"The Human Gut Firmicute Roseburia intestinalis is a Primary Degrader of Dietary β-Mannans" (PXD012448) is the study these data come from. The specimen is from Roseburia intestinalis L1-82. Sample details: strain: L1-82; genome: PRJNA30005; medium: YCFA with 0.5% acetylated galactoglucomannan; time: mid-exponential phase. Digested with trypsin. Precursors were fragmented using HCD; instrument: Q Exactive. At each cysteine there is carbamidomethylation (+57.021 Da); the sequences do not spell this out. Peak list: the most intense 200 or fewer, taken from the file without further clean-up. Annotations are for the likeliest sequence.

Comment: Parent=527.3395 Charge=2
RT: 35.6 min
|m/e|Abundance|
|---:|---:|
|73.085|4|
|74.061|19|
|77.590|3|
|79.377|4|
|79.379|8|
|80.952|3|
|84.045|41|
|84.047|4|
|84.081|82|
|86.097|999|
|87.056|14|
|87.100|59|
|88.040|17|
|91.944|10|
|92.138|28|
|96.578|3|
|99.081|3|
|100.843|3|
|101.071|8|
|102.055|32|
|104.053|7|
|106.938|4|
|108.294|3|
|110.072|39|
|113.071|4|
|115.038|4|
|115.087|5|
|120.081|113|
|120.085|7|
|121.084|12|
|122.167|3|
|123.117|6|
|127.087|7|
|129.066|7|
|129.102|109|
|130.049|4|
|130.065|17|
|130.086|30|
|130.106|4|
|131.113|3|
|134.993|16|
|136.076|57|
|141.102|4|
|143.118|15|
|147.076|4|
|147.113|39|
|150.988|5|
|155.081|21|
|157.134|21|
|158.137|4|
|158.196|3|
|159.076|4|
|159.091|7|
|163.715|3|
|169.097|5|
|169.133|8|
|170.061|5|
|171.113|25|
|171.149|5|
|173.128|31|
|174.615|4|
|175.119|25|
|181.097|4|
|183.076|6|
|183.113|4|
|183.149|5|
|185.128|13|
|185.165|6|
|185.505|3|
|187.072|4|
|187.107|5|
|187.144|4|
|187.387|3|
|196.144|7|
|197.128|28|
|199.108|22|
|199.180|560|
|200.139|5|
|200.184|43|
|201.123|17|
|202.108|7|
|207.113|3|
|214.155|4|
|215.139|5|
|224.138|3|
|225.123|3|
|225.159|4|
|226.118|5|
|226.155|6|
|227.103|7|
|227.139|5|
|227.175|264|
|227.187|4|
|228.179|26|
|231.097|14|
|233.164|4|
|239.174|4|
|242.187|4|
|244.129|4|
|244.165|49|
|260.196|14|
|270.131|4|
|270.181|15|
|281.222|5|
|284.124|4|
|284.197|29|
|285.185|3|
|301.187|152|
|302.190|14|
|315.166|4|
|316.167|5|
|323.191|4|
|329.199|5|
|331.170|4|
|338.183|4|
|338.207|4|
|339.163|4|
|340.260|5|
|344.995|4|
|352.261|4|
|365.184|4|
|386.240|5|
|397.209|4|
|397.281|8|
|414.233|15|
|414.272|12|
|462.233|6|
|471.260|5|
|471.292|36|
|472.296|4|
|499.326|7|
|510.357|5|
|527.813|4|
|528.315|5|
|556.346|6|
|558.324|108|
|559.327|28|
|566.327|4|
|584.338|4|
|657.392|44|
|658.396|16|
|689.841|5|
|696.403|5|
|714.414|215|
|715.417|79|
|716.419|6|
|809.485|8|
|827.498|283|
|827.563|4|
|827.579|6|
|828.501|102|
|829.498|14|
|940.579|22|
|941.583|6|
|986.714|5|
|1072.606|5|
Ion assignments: y1+ +K (147.11) | y2+ +P (244.17) | y3+ +G (301.19) | y4+ +I (414.27) | y5+ +G (471.29) | y6+ +S (558.32) | y7+ +V (657.39) | y7++ (329.20) | y8+ +G (714.41) | y9+ +L (827.50) | y10+ +L (940.58) | b2+ +LL (227.18) | b3+ +L (340.26) | b4+ +G (397.28) | y1-H2O+ (129.10) | y1-NH3+ (130.09) | y2-H2O+ (226.16) | y2-NH3+ (227.14) | y8-H2O+ (696.40) | y9-H2O+ (809.49) | a2+ (199.18) | internal-GP-CO (127.09) | internal-LG-CO (143.12) | internal-GP (155.08) | internal-VS-H2O (169.10) | internal-LG (171.11) | internal-VS (187.11) | internal-GVS-H2O (226.12) | internal-GVS (244.13) | internal-LGV (270.18) | internal-LLG (284.20) | internal-SGIG (315.17) | imm(K-NH3) (84.08) | imm(L/I) (86.10) | imm(L/I) M+1 (87.10) | a2+ M+1 (200.18) | b2+ M+1 (228.18) | y3+ M+1 (302.19) | y5+ M+1 (472.30) | y6+ M+1 (559.33) | y7+ M+1 (658.40) | y8+ M+1 (715.42) | y8+ M+2 (716.42) | y9+ M+1 (828.50) | y9+ M+2 (829.50) | y10+ M+1 (941.58)
Best match: LLLGVSGIGPK
Chance of being right: 99%
Alternative assignments: none found
Modified residues: none
Elemental formula: C49H88N12O13
Calculated monoisotopic mass: 1052.6594 Da
Precursor error: +4.8 ppm
Intensity explained: 78%
Bond coverage: 10 of 10
Protein: Holliday junction branch migration complex subunit RuvA (ruvA, C7G7G1)
Position in protein: 74-84
Organism: Roseburia intestinalis